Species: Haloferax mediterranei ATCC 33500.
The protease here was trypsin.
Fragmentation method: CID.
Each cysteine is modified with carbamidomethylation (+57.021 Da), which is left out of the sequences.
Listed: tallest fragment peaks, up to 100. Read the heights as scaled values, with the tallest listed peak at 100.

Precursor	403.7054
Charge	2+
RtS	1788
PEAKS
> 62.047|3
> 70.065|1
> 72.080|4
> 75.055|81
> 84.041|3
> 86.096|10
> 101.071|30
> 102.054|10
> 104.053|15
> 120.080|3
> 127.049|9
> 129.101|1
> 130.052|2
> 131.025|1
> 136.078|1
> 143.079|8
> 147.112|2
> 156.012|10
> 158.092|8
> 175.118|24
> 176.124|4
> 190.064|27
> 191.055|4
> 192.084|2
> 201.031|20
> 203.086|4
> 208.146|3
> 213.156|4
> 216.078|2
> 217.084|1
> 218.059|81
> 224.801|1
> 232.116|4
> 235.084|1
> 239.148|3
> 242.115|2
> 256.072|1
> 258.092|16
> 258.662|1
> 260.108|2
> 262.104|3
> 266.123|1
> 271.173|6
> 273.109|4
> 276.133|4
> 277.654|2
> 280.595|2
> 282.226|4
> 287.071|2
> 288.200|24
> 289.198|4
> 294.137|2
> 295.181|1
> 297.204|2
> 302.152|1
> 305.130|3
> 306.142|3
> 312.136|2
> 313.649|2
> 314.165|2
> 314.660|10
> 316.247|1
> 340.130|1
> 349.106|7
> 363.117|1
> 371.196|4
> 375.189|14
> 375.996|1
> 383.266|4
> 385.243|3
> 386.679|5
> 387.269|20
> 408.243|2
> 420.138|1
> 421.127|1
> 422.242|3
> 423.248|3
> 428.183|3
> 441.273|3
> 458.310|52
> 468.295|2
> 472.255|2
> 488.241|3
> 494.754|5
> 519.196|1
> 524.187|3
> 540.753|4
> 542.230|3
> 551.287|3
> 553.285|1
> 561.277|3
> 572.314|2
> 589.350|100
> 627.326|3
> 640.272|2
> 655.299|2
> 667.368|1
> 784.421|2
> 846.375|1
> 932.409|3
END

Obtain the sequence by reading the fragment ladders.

The precursor m/z of 403.7054 at charge 2+ translates to a neutral mass of 805.396 Da.

The y series goes from the C-terminus, and its starting value is water plus a proton (19.018):
y1 175.118: +156.100 = R
y2 288.200: +113.082 = L/I
y3 387.269: +99.069 = V
y4 458.310: +71.041 = A
y5 589.350: +131.040 = M
From the last y ion to the intact peptide (MH+): 217.05 = a gap that may be C(+57.02) + G (this step gives no order)

b series read N-terminus first; origin at a proton (1.007):
b2 218.059: +217.052 = a gap that may be C(+57.02) + G (this step gives no order)
b3 349.106: +131.047 = M
b4 420.138: +71.032 = A
b5 519.196: +99.058 = V
From the final b ion to the whole peptide (MH+ minus water): 269.20 = a gap that may be L/I + R (this step gives no order)

The steps fix <gap 217.052>MAVLR, where a mass stands for residues that they leave open. Mass does not tell L from I, so L stands for either.

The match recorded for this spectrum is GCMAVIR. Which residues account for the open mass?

GC(cam) weighs 217.052, for the gap of 217.052.
Peptide mass: 805.394 Da (calculated).

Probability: 99%
Explained peaks: 72.080 Imm-V, 86.096 Imm-L/I, 104.053 Imm-M, 158.092 y1-NH3, 175.118 y1, 176.124 y1 13C, 190.064 a2, 203.086 int. MA, 218.059 b2, 271.173 y2-NH3, 288.200 y2, 295.181 y5²⁺, 302.152 int. MAV, 349.106 b3, 363.117 int. CMA, 375.189 y6²⁺, 387.269 y3, 420.138 b4, 458.310 y4, 519.196 b5, 572.314 y5-NH3, 589.350 y5